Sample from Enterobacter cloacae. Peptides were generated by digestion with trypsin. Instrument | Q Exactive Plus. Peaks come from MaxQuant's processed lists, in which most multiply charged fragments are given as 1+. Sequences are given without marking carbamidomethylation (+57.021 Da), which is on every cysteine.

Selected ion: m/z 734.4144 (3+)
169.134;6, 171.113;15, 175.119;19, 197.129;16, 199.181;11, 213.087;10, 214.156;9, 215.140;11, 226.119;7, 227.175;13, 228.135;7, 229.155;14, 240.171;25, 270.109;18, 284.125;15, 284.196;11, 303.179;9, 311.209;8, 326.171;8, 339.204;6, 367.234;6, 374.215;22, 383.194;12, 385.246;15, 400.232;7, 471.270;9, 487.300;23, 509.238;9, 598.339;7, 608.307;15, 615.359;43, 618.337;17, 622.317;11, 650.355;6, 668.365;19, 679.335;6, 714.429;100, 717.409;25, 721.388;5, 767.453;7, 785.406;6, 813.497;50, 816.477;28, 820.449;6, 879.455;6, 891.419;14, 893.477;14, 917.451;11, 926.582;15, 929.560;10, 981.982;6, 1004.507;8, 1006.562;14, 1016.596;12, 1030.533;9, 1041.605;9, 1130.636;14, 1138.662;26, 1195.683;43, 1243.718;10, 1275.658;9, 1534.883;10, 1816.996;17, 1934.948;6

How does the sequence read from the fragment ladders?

Taking the precursor at m/z 734.4144 with its charge of 3+, we get a neutral mass of 2200.221 Da.

y series | from C-terminus | start H2O + H+ (19.018):
y1 175.119: +156.101 = R
y2 303.179: +128.060 = Q
y3 374.215: +71.036 = A
y4 487.300: +113.085 = L/I
y5 615.359: +128.059 = Q
y6 714.429: +99.070 = V
y7 813.497: +99.068 = V
y8 926.582: +113.085 = L/I
y9 1041.605: +115.023 = D
y10 1138.662: +97.057 = P
y11 1195.683: +57.021 = G
y? 1816.996: +621.313 = a stretch that the mass alone does not identify
Taking the last y ion from MH+ leaves 384.23 = a stretch that the mass alone does not identify

b series from the N-terminal end, starting value H+ (1.007):
b2 171.113: +170.106 = a gap that may be A + V, or G + L/I (this step gives no order)
b3 284.196: +113.083 = L/I
b4 385.246: +101.050 = T
b? 668.365: +283.119 = a gap that may be P + W (this step gives no order)
b? 893.477: +225.112 = a gap that may be P + Q (this step gives no order)
b? 1006.562: +113.085 = L/I
b? 1275.658: +269.096 = a stretch that the mass alone does not identify

Combined: <170.106>LT<283.119><225.112>LGPDLVVQLAQR. These steps give only the mass of each gap. Each L may be isoleucine.

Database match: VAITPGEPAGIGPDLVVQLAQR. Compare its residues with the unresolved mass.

170.106 Da is VA, whose residues add up to 170.106.
283.119 Da is PGE, whose residues add up to 283.117.
225.112 Da is PAG, whose residues add up to 225.111.
The peptide's calculated mass is 2200.222 Da.

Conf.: near certain, 99%
Peak labels:
b2 171.11
y1 175.12
IT-18 internal 197.13
PD internal 213.09
IT internal 215.14
PAG internal 226.12
VQ internal 228.14
GPD internal 270.11
PGE internal 284.13
b3 284.20
y2 303.18
PDL internal 326.17
PAGI internal 339.20
b4-18 367.23
y3 374.22
IGPD internal 383.19
b4 385.25
y4 487.30
PGEPAG internal 509.24
y11^2 598.34
y5 615.36
b7-18 650.36
b7 668.37
y6 714.43
y7 813.50
b10 893.48
y8 926.58
b11 1006.56
y9 1041.61
y10 1138.66
y11 1195.68
b14 1275.66
y18 1817.00